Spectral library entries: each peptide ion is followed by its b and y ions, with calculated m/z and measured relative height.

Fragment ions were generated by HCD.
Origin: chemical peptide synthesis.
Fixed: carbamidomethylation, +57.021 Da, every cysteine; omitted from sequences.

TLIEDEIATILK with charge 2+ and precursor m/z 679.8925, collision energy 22
147.113 70 y1
215.139 999 b2
260.197 90 y2
328.223 290 b3
373.281 60 y3
457.266 120 b4
474.329 150 y4
545.366 140 y5
572.293 50 b5
572.827 579 y10++
629.369 50 y11++
658.450 90 y6
701.335 50 b6
787.492 80 y7
814.419 40 b7
885.456 60 b8
902.519 280 y8
986.504 20 b9
1031.562 569 y9
1144.646 669 y10
1212.672 10 b11

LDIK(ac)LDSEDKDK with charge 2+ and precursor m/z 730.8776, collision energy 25
147.113 80 y1
229.118 80 b2
262.140 70 y2
342.202 60 b3
390.235 130 y3
505.262 60 y4
512.308 320 b4
560.280 250 y9++
616.822 999 y10++
625.392 120 b5
634.304 20 y5
674.336 280 y11++
721.336 250 y6
740.419 110 b6
836.363 410 y7
949.447 549 y8
956.494 10 b8
1071.521 60 b9
1119.553 310 y9
1199.615 30 b10
1232.637 70 y10
1314.642 100 b11
1347.664 10 y11

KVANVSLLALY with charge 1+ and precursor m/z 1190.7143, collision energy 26
512.319 140 b5
599.351 60 b6
712.435 260 b7
825.519 529 b8
896.556 689 b9
1009.640 999 b10

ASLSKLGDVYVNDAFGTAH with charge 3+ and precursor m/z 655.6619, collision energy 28
156.077 739 y1
159.076 150 b2
227.114 260 y2
266.629 30 y5++
272.160 20 b3
328.162 130 y3
359.193 60 b4
385.183 619 y4
386.714 40 b8++
416.683 40 y8++
436.248 90 b9++
466.217 60 y9++
487.287 60 b5
517.779 100 b10++
532.251 699 y5
547.749 30 y10++
567.314 30 b11++
603.289 490 y6
624.335 20 b12++
657.393 50 b7
681.849 60 b13++
717.367 10 b14++
718.315 390 y7
772.420 270 b8
803.897 30 y15++
832.358 999 y8
847.413 80 y16++
871.488 779 b9
903.955 50 y17++
905.455 30 b18++
931.427 260 y9
947.471 20 y18++
1034.552 589 b10
1094.490 70 y10
1133.620 80 b11
1365.607 10 y13

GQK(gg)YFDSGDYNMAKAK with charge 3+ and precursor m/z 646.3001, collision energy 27
147.113 220 y1
186.087 400 b2
218.150 230 y2
331.686 40 y6++
346.245 140 y3
413.218 330 y7++
417.282 260 y4
428.225 509 b3
470.731 90 y8++
499.242 180 y9++
542.758 390 y10++
548.323 290 y5
591.289 240 b4
600.272 200 y11++
638.267 50 b10++
662.365 509 y6
673.806 400 y12++
738.357 140 b5
755.338 889 y13++
825.429 320 y7
853.384 150 b6
876.406 999 y14++
895.894 60 b15++
940.456 240 y8
997.477 290 y9
1084.509 220 y10
1112.464 160 b9
1199.536 200 y11
1346.604 110 y12

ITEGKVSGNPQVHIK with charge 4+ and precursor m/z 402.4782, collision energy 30
147.113 290 y1
215.139 140 b2
260.197 200 y2
361.221 999 y6++
397.256 320 y3
496.324 430 y4
624.383 240 y5
632.362 270 y12++
696.883 40 y13++
721.436 739 y6
835.478 30 y7
892.500 80 y8
979.532 110 y9
1078.600 100 y10

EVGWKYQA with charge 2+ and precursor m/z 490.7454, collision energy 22
218.114 80 y2
229.118 290 b2
286.140 20 b3
348.179 30 y5++
376.690 220 y6++
381.177 70 y3
446.222 40 b7++
472.219 20 b4
509.272 509 y4
695.351 90 y5
752.373 999 y6
763.377 80 b6
851.441 20 y7
891.436 30 b7

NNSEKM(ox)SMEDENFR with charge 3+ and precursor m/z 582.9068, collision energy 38
175.119 380 y1
283.140 30 y4++
322.187 180 y2
436.230 330 y3
565.273 659 y4
680.300 899 y5
809.342 999 y6
940.383 250 y7
1027.415 390 y8
1174.450 50 y9